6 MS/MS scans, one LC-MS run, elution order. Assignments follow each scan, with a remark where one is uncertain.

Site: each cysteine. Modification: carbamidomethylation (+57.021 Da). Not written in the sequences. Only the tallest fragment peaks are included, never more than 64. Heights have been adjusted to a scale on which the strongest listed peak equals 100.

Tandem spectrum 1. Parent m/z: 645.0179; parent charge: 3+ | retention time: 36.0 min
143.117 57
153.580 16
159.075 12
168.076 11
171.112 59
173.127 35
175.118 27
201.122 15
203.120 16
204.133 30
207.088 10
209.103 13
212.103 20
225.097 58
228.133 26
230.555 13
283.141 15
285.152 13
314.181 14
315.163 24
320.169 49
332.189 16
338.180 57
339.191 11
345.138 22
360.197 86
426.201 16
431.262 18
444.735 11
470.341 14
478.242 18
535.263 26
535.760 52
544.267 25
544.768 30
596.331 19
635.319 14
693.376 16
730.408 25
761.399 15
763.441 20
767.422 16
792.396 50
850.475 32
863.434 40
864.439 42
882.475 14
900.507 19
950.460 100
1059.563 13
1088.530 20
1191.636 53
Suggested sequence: VAGTADVKPGHGIVAEVQGK
Match confidence: highly likely, 90%
Modified residues: none | Elemental formula: C84H141N25O27 | Mass error: -5.7 ppm | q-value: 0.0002 | Taxon: Nitrospira moscoviensis
Assigned peaks: 143.117 is a2, 171.112 is b2, 204.133 is y2, 228.133 is b3, 285.152 is internal-VQG, 314.181 is y3-H2O, 315.163 is y3-NH3, 332.189 is y3, 345.138 is internal-GTAD, 431.262 is y4, 596.331 is y12(2+), 730.408 is y7, 767.422 is y15(2+), 900.507 is y9, 1191.636 is y12
Apparently also in the isolation window: SLHSAFGLDQGR (2+), giving 175.118 is y1, 201.122 is b2, 338.180 is b3, 360.197 is y3, 792.396 is y7, 863.434 is y8, 950.460 is y9

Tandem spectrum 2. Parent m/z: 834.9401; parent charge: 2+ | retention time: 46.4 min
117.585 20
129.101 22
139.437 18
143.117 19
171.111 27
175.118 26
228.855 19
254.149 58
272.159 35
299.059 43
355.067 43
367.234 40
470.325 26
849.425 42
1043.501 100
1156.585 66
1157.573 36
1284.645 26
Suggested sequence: AVTLQLGHGCSVTAVR
Match confidence: highly likely, 90%
Modified residues: only the fixed ones | Elemental formula: C70H121N23O22S | Mass error: -7.2 ppm | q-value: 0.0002 | Taxon: Nitrospira moscoviensis
Assigned peaks: 143.117 is a2, 171.111 is b2, 175.118 is y1, 254.149 is b3-H2O, 272.159 is b3, 367.234 is b4-H2O, 849.425 is y8, 1043.501 is y10, 1156.585 is y11, 1284.645 is y12

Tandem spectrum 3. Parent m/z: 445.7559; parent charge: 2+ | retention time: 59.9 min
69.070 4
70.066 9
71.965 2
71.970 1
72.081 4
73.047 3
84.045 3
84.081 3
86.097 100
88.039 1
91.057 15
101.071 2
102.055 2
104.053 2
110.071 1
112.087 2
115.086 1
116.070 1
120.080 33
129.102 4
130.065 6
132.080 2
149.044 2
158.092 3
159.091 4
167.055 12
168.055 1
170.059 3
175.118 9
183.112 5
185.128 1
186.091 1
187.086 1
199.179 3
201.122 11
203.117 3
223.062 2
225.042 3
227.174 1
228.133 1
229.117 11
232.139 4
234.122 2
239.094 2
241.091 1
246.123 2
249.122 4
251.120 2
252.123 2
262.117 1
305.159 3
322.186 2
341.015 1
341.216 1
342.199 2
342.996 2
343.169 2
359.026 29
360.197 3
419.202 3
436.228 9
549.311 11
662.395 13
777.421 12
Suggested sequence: IDIINFR
Match confidence: about even, 60%
Other contenders: LDIINFR (about even, 40%)
Assigned peaks under the best match: 86.097 is L/I immonium, 88.039 is D immonium, 112.087 is R-NH3 immonium, 120.080 is F immonium, 158.092 is y1-NH3, 175.118 is y1, 199.179 is internal-II-CO, 201.122 is a2, 227.174 is internal-II, 228.133 is internal-IN, 229.117 is b2, 234.122 is internal-NF-CO, 262.117 is internal-NF, 305.159 is y2-NH3, 322.186 is y2, 341.216 is internal-IIN, 342.199 is b3, 419.202 is y3-NH3, 436.228 is y3, 549.311 is y4, 662.395 is y5, 777.421 is y6

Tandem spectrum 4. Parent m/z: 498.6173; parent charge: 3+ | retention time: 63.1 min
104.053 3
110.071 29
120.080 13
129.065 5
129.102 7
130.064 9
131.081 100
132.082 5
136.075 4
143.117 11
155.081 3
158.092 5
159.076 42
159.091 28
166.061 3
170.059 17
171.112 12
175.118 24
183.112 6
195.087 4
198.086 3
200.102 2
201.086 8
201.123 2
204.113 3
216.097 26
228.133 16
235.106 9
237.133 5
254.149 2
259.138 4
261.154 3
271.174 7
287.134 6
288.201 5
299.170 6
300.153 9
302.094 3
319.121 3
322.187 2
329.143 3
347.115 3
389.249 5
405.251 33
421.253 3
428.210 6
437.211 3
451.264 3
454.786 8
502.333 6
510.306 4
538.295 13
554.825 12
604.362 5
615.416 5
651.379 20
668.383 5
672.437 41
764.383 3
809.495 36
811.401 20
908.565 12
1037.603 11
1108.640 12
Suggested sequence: KAEERAHILEGLK
Match confidence: about even, 60%
Assigned peaks: 110.071 is H immonium, 129.102 is y1-H2O, 183.112 is b2-NH3, 271.174 is y5-H2O(2+), 300.153 is internal-LEG, 322.187 is internal-AHI, 405.251 is y7(2+), 510.306 is y9-NH3(2+), 672.437 is y6, 809.495 is y7

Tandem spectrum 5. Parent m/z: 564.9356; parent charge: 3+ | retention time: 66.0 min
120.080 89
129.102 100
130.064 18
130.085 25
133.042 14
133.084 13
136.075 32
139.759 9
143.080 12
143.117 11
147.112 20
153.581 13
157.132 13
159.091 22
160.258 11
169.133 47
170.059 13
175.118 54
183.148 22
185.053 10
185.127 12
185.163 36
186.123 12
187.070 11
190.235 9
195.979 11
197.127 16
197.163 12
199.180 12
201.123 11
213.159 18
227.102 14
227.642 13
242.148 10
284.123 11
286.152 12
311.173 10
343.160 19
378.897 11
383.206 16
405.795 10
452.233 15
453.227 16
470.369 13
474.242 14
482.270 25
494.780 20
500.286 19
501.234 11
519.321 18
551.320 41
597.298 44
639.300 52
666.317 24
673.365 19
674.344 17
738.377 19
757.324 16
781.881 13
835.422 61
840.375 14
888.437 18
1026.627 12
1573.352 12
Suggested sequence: REPVDCTPVWFMR
Match confidence: almost certain, 99%
Modified residues: only the fixed ones | Elemental formula: C75H113N21O20S2 | Mass error: -3.7 ppm | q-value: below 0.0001 | Taxon: Nitrospira moscoviensis
Assigned peaks: 120.080 is F immonium, 133.042 is C(cam) immonium, 153.581 is y2(2+), 159.091 is W immonium, 175.118 is y1, 286.152 is b2, 383.206 is b3, 453.227 is y3, 482.270 is b4, 597.298 is b5, 639.300 is y4, 738.377 is y5, 757.324 is b6, 835.422 is y6, 840.375 is b7-H2O

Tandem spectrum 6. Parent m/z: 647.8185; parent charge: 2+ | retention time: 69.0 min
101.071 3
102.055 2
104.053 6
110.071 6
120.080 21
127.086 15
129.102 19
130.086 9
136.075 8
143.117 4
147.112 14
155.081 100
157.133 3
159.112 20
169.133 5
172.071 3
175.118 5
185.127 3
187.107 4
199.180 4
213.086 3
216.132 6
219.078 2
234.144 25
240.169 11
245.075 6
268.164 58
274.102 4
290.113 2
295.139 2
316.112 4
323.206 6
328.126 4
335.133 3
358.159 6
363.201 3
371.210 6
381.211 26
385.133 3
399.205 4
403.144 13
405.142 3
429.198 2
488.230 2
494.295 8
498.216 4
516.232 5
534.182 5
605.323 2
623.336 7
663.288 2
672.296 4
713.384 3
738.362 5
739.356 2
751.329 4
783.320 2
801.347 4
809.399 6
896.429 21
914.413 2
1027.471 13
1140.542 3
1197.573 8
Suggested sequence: PGLMSADEIFSK
Match confidence: almost certain, 99%
Modified residues: none | Elemental formula: C57H91N13O19S | Mass error: -3.9 ppm | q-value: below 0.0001 | Taxon: Nitrospira moscoviensis
Assigned peaks: 102.055 is E immonium, 104.053 is M immonium, 120.080 is F immonium, 127.086 is a2, 129.102 is y1-H2O, 130.086 is y1-NH3, 147.112 is y1, 155.081 is b2, 216.132 is y2-H2O, 219.078 is internal-MS, 234.144 is y2, 240.169 is a3, 245.075 is internal-DE, 268.164 is b3, 274.102 is internal-SAD, 290.113 is internal-MSA, 316.112 is internal-ADE, 358.159 is internal-DEI, 363.201 is y3-H2O, 371.210 is a4, 381.211 is y3, 399.205 is b4, 403.144 is internal-SADE, 405.142 is internal-MSAD, 429.198 is internal-ADEI, 494.295 is y4, 605.323 is y5-H2O, 623.336 is y5, 672.296 is b7, 738.362 is y6, 801.347 is b8, 809.399 is y7, 896.429 is y8, 1027.471 is y9, 1197.573 is y11

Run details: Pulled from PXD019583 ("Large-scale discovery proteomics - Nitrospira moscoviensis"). Sample organism: Nitrospira moscoviensis. Experimental condition: run type: fraction series; strain: M-1; genome: NZ_CP011801.1; material: cells; medium: NOB mineral salts medium with nitrite; setting: membrane bioreactor, steady state; extract: soluble protein fraction, high pH reversed-phase fractionated; fraction: high pH fraction 6. Enzymatic digestion was performed using trypsin. MS instrument: Q Exactive.